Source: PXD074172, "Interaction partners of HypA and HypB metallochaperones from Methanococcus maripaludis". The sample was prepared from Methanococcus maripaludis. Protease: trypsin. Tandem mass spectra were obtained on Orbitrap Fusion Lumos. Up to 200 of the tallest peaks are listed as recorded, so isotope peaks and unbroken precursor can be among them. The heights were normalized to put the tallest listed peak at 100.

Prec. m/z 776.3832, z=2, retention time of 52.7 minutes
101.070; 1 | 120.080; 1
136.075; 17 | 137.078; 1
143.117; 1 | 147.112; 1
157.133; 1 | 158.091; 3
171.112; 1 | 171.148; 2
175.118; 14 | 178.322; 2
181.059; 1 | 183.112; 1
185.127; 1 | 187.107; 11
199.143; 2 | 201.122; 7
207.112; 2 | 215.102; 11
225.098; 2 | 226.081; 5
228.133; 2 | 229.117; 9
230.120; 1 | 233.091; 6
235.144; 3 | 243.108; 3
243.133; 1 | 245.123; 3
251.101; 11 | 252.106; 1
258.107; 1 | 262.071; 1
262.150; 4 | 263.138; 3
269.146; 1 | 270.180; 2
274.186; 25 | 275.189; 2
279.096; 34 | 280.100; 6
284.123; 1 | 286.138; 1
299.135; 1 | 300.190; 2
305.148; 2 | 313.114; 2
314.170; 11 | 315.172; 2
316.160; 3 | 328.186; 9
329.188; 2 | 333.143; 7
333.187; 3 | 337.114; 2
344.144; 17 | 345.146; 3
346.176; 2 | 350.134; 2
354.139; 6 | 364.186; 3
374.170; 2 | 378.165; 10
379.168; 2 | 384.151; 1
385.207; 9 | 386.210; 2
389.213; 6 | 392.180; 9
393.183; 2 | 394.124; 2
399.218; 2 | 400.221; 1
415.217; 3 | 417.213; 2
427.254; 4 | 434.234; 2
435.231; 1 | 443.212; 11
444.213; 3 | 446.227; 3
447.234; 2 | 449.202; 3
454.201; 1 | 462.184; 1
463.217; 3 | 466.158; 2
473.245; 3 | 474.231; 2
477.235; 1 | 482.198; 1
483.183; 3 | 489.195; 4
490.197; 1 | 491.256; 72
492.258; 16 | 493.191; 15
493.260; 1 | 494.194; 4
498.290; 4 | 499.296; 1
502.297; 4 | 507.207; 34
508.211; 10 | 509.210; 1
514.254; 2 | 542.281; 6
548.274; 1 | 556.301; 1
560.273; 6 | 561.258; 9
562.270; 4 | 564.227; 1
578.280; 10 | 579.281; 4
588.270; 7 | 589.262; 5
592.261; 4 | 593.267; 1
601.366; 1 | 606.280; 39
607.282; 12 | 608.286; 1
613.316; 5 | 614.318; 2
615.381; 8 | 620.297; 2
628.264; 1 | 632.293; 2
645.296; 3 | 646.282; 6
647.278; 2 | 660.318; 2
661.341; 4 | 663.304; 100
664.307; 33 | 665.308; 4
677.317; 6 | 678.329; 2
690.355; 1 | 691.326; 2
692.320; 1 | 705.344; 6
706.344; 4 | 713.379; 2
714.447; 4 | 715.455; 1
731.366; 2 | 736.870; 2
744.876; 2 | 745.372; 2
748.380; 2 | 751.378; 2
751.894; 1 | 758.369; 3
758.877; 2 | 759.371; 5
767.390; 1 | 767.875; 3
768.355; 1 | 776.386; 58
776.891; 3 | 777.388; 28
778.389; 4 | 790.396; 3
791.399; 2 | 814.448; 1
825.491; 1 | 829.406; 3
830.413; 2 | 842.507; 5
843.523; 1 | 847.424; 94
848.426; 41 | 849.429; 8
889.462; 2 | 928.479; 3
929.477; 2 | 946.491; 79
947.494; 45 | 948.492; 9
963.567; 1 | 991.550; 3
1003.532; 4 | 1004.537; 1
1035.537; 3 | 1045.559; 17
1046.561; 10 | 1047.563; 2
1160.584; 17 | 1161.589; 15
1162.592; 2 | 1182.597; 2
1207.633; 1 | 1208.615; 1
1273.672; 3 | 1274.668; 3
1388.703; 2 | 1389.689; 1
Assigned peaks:
y1 +R: 175.118
y2 +S: 262.150
y3 +A: 333.187
y4 +T: 434.234
y5 +G: 491.256
y7 +GN[Deamidated]: 663.304
y9 +AI: 847.424
y11 +VV: 1045.559
y12 +D: 1160.584
y13 +I: 1273.672
y14 +D: 1388.703
b2 +YD: 279.096
b3 +I: 392.180
b4 +D: 507.207
b5 +V: 606.280
b6 +V: 705.344
b8 +AI: 889.462
b9 +G: 946.491
y1-NH3: 158.091
y2-NH3: 245.123
y3-NH3: 316.160
y4-NH3: 417.213
y5-H2O: 473.245
y5-NH3: 474.231
y7-H2O: 645.296
y7-NH3: 646.282
y9-H2O: 829.406
b3-H2O: 374.170
b4-H2O: 489.195
b5-H2O: 588.270
b7-H2O: 758.369
b9-H2O: 928.479
a2: 251.101
a3: 364.186
a5: 578.280
precursor-NH3(2+): 767.875
precursor(2+): 776.386
internal VA-CO: 143.117
internal AI-CO: 157.133
internal VA: 171.112
internal VV-CO: 171.148
internal AI: 185.127
internal DV-CO: 187.107
internal VV: 199.143
internal DI-CO: 201.122
internal DV: 215.102
internal DI: 229.117
internal VVA: 270.180
internal IGN[Deamidated]: 286.138
internal DVV: 314.170
internal IDV: 328.186
internal DID: 344.144
internal DVVA: 385.207
internal IDVV: 427.254
internal DIDV: 443.212
Y immonium: 136.075
Y immonium isotope: 137.078
internal DI isotope: 230.120
a2 isotope: 252.106
b2 isotope: 280.100
internal DVV isotope: 315.172
internal IDV isotope: 329.188
internal DID isotope: 345.146
internal DVVA isotope: 386.210
b3 isotope: 393.183
internal DIDV isotope: 444.213
b4-H2O isotope: 490.197
y5 isotope: 492.258
y5 2nd isotope: 493.260
b4 isotope: 508.211
b4 2nd isotope: 509.210
a5 isotope: 579.281
b5 isotope: 607.282
b5 2nd isotope: 608.286
y7 isotope: 664.307
y7 2nd isotope: 665.308
b6 isotope: 706.344
precursor(2+) isotope: 776.891
y9-H2O isotope: 830.413
y9 isotope: 848.426
y9 2nd isotope: 849.429
b9-H2O isotope: 929.477
b9 isotope: 947.494
b9 2nd isotope: 948.492
y11 isotope: 1046.561
y11 2nd isotope: 1047.563
y12 isotope: 1161.589
y12 2nd isotope: 1162.592
y13 isotope: 1274.668
Hits:
#1 YDIDVVAIGN[Deamidated]GTASR (prob. 0.98)
Mods: deamidation on N10 | Mass error: -3.7 ppm | Share of listed intensity explained: 75% | Cleavages seen: 13 of 14 | Neutral mass: 1550.752 Da | Stretches of unproven order: A7-I8